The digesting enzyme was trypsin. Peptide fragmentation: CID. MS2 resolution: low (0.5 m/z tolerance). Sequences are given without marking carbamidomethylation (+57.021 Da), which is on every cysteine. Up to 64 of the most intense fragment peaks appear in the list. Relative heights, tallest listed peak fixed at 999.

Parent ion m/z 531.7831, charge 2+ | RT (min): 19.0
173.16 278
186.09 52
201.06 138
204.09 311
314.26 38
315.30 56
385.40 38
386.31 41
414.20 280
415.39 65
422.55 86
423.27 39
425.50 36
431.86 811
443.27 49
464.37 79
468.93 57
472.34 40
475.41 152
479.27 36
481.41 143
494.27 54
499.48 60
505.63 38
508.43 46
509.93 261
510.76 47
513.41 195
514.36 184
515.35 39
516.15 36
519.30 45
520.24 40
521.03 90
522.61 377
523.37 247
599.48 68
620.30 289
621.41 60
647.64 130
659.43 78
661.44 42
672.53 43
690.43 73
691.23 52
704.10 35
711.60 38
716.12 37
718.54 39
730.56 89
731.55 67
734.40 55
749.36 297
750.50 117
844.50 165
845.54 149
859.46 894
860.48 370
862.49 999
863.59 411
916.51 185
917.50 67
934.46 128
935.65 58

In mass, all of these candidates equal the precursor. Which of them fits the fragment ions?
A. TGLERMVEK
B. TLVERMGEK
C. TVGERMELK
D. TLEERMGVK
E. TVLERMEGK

Choice E (TVLERMEGK).

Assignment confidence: 0.99
Fragment matches: {"204.09": "y2", "620.30": "y5", "749.36": "y6", "862.49": "y7", "431.86": "y7(2+)", "481.41": "y8(2+)", "201.06": "b2", "314.26": "b3", "443.27": "b4", "599.48": "b5", "859.46": "b7", "916.51": "b8", "186.09": "y2-H2O", "844.50": "y7-H2O", "173.16": "a2", "522.61": "precursor-H2O(2+)", "621.41": "y5+i", "750.50": "y6+i", "860.48": "b7+i", "863.59": "y7+i", "917.50": "b8+i"}